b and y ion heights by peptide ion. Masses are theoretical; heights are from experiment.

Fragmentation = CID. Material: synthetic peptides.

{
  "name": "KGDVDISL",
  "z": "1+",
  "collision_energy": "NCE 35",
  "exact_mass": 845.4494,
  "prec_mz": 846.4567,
  "peak_list": [[301.15,7,"b3"],[332.22,1,"y3"],[400.22,16,"b4"],[447.24,1,"y4"],[515.25,52,"b5"],[546.31,1,"y5"],[628.33,100,"b6"],[661.34,1,"y6"],[715.36,38,"b7"],[718.36,2,"y7"]]
}

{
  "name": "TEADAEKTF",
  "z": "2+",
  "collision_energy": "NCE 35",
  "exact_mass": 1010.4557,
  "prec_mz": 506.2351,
  "peak_list": [[166.09,9,"y1"],[231.10,47,"b2"],[267.13,10,"y2"],[298.16,1,"y5(2+)"],[302.13,10,"b3"],[373.17,1,"b7(2+)"],[391.19,1,"y7(2+)"],[395.23,9,"y3"],[417.16,10,"b4"],[423.70,5,"b8(2+)"],[455.71,1,"y8(2+)"],[488.20,14,"b5"],[524.27,11,"y4"],[595.31,13,"y5"],[617.24,9,"b6"],[710.34,23,"y6"],[745.34,11,"b7"],[781.37,100,"y7"],[846.38,23,"b8"],[910.42,1,"y8"]]
}

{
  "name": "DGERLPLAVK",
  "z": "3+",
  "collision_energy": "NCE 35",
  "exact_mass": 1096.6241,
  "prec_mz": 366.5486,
  "peak_list": [[123.59,1,"y2(2+)"],[147.11,27,"y1"],[159.11,2,"y3(2+)"],[173.06,8,"b2"],[229.60,11,"b4(2+)"],[246.18,12,"y2"],[264.18,100,"y5(2+)"],[286.15,23,"b5(2+)"],[302.10,4,"b3"],[317.22,64,"y3"],[334.67,38,"b6(2+)"],[391.21,17,"b7(2+)"],[398.77,17,"y7(2+)"],[426.73,13,"b8(2+)"],[430.30,40,"y4"],[458.20,17,"b4"],[463.30,37,"y8(2+)"],[476.27,11,"b9(2+)"],[491.81,73,"y9(2+)"],[527.36,53,"y5"],[571.28,27,"b5"],[640.44,1,"y6"],[668.34,1,"b6"],[781.42,1,"b7"],[796.54,1,"y7"],[852.46,1,"b8"]]
}

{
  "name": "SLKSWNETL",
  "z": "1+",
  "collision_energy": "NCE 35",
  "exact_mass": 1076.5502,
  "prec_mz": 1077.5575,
  "peak_list": [[329.22,1,"b3"],[362.19,1,"y3"],[416.25,10,"b4"],[476.24,2,"y4"],[602.33,41,"b5"],[662.31,9,"y5"],[716.37,25,"b6"],[749.35,12,"y6"],[845.42,100,"b7"],[877.44,88,"y7"],[946.46,84,"b8"],[990.53,3,"y8"]]
}

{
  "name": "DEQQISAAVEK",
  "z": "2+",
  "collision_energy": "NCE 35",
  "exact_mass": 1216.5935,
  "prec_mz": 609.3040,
  "peak_list": [[245.08,18,"b2"],[259.15,2,"y5(2+)"],[276.16,31,"y2"],[359.21,13,"y7(2+)"],[373.14,27,"b3"],[375.22,36,"y3"],[423.24,1,"y8(2+)"],[446.26,41,"y4"],[487.27,89,"y9(2+)"],[501.19,66,"b4"],[517.30,47,"y5"],[551.79,4,"y10(2+)"],[604.33,76,"y6"],[614.28,5,"b5"],[701.31,22,"b6"],[717.41,100,"y7"],[772.35,10,"b7"],[843.38,27,"b8"],[845.47,77,"y8"],[942.45,41,"b9"],[973.53,24,"y9"],[1071.50,17,"b10"]]
}

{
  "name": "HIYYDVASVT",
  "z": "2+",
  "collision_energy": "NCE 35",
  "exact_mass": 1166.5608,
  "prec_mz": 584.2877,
  "peak_list": [[219.13,8,"y2"],[251.15,7,"b2"],[306.17,5,"y3"],[346.66,1,"b5(2+)"],[414.21,2,"b3"],[524.76,100,"b9(2+)"],[577.28,1,"b4"],[591.30,1,"y6"],[692.30,6,"b5"],[754.36,1,"y7"],[791.37,20,"b6"],[862.41,28,"b7"],[917.43,1,"y8"],[949.44,45,"b8"],[1030.51,2,"y9"],[1048.51,8,"b9"]]
}

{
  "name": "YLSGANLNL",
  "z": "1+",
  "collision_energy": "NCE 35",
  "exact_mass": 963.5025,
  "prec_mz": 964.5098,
  "peak_list": [[359.23,1,"y3"],[364.19,1,"b3"],[421.21,1,"b4"],[473.27,9,"y4"],[492.25,6,"b5"],[544.31,3,"y5"],[601.33,8,"y6"],[606.29,16,"b6"],[688.36,42,"y7"],[719.37,62,"b7"],[801.45,1,"y8"],[833.42,100,"b8"]]
}